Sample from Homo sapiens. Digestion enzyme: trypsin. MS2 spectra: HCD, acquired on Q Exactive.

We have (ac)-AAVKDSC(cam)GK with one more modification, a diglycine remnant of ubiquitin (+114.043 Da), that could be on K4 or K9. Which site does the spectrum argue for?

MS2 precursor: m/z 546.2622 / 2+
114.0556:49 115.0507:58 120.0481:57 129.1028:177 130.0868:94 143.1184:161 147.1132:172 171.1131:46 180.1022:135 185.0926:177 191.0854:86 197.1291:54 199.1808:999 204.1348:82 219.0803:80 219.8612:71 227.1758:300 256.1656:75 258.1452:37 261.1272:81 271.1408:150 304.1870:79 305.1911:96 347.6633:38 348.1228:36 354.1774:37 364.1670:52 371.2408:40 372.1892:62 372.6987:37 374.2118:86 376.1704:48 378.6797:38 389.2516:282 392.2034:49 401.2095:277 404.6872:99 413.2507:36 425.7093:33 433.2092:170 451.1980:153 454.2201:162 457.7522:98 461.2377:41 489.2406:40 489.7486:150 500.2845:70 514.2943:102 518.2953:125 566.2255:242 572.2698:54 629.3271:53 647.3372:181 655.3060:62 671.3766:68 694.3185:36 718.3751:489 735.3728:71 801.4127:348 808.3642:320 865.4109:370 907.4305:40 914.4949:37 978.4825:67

The site is K4: (ac)-AAVK(gg)DSC(cam)GK. K4, not K9, is consistent with y1 at 147.1132, y4 at 451.1980 and y5 at 566.2255.

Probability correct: 99%
Ions assigned:
* 808.3642 = y6
* 566.2255 = y5
* 185.0926 = b2
* 129.1028 = y1-H2O
* 147.1132 = y1
* 454.2201 = y7(2+)
* 451.1980 = y4
* 404.6872 = y6(2+)
* 130.0868 = y1-NH3
* 204.1348 = y2
* 256.1656 = a3
* 364.1670 = y3
* 114.0556 = b1
* 907.4305 = y7
* 413.2507 = internal AVK(gg)